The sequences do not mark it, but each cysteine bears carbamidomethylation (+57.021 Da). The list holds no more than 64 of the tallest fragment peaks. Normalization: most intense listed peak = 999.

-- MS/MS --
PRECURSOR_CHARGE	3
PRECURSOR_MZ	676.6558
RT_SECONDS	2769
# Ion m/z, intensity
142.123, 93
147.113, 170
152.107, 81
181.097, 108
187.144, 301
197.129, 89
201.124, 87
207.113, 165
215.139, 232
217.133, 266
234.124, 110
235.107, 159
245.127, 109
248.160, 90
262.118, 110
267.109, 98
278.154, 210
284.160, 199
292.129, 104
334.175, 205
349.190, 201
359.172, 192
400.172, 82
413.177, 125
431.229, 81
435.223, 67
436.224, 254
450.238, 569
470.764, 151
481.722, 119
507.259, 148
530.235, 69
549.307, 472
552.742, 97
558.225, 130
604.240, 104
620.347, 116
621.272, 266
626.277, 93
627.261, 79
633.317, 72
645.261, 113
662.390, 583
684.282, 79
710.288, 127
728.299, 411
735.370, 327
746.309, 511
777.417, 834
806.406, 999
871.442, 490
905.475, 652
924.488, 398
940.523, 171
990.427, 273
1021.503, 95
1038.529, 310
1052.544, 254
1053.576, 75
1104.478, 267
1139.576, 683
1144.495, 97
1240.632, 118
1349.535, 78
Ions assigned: [(147.113, "y(1)"), (278.154, "y(2)"), (349.190, "y(3)"), (450.238, "y(4)"), (549.307, "y(5)"), (662.390, "y(6)"), (777.417, "y(7)"), (924.488, "y(8)"), (1038.529, "y(9)"), (292.129, "b(2)"), (558.225, "b(4)"), (645.261, "b(5)"), (746.309, "b(6)"), (990.427, "b(8)"), (1104.478, "b(9)"), (552.742, "b(9)^2"), (626.277, "b(10)^2"), (1021.503, "y(9)-NH3"), (633.317, "y(11)-NH3^2"), (728.299, "b(6)-H2O"), (413.177, "b(7)-H2O^2"), (1349.535, "b(11)-NH3"), (530.235, "a(4)"), (201.124, "int. VT"), (217.133, "int. PF-CO"), (234.124, "int. FN-CO"), (245.127, "int. PF"), (262.118, "int. FN"), (267.109, "int. EH"), (359.172, "int. PFN")]
Peptide call: YQEHSTPFNFDLVTAMK, probability 99%
Mods: none
Formula: C92H134N22O28S
Precursor error: -0.1 ppm
Bonds covered: 13 of 16
Protein's organism: Nezara viridula

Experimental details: In terms of species, the sample is from Nezara viridula. Salivary gland proteomes of two phytophagous stink bugs, the invasive brown marmorated stink bug and the native southern green stink bug, were characterised by LC-MS/MS to compare salivary protein functions relevant to plant-insect interactions. This part of the dataset holds the southern green stink bug sample. Salivary glands from four mature females dissected, crushed and sonicated in extraction buffer; reduced, alkylated, cleaned up with a 2D Clean-Up Kit, digested in solution with trypsin; LC-MS/MS on Q Exactive Plus, positive ion mode. The sample: material: salivary glands; sex and stage: mature female; extract: soluble protein extract, trypsin digest. enzyme=trypsin. Data were collected on Q Exactive Plus.